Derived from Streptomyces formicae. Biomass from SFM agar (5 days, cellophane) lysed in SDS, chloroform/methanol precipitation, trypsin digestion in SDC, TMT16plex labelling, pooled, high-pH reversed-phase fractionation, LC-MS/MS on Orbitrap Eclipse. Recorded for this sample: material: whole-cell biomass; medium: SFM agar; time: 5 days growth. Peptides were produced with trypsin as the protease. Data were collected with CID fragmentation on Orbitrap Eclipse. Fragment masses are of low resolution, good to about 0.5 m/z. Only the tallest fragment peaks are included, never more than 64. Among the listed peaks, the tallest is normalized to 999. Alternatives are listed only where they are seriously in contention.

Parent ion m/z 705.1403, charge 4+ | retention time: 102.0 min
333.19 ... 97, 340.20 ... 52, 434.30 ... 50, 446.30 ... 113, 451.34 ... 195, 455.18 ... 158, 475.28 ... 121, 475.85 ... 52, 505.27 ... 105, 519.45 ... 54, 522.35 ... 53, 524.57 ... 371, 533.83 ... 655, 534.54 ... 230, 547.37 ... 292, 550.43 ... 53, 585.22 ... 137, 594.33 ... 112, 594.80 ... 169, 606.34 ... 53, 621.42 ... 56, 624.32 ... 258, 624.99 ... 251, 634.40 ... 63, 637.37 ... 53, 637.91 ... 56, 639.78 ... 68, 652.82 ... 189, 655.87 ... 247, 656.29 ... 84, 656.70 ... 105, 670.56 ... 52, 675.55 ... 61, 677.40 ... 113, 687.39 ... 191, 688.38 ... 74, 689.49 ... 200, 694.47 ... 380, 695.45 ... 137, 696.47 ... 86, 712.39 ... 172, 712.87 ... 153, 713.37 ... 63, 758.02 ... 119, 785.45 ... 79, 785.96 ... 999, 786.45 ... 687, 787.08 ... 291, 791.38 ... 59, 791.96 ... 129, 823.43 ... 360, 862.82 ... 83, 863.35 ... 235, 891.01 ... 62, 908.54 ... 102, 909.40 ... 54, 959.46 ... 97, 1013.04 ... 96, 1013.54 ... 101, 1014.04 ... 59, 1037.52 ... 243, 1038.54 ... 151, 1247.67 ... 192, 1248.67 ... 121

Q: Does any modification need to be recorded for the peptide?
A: Yes: a TMTpro tag on the N-terminus, a TMTpro tag on K4 and oxidation on M8.

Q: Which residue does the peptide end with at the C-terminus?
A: Arginine (R).

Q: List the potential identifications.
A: (tmtpro)-DVDK(tmtpro)PFLM(ox)PIEDVFTITGR
Match confidence: near certain

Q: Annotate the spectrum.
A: 785.96 [b8(2+)], 533.83 [b4(2+)], 694.47 [y6], 547.37 [y5], 624.32 [y11(2+)], 655.87 [b6(2+)], 1037.52 [y9], 1247.67 [y11], 712.39 [b7(2+)], 1038.54 [y9 iso1], 695.45 [y6 iso1], 1248.67 [y11 iso1], 446.30 [y4], 677.40 [y6-NH3], 908.54 [y8], 1013.54 [b12(2+)], 333.19 [y3], 634.40 [b3], 891.01 [b10(2+)], 909.40 [y8 iso1], 606.34 [a3]

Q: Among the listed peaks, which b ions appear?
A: b3, b4, b6, b7, b8, b10 and b12.

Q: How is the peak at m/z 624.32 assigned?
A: Peak at m/z 624.32, assigned y11(2+): the last 11 residues (PIEDVFTITGR), charge 2+.

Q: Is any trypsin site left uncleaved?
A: No site was missed.

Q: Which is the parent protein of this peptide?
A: Elongation factor Tu (tuf, A0A291QDM5), residues 208 to 226.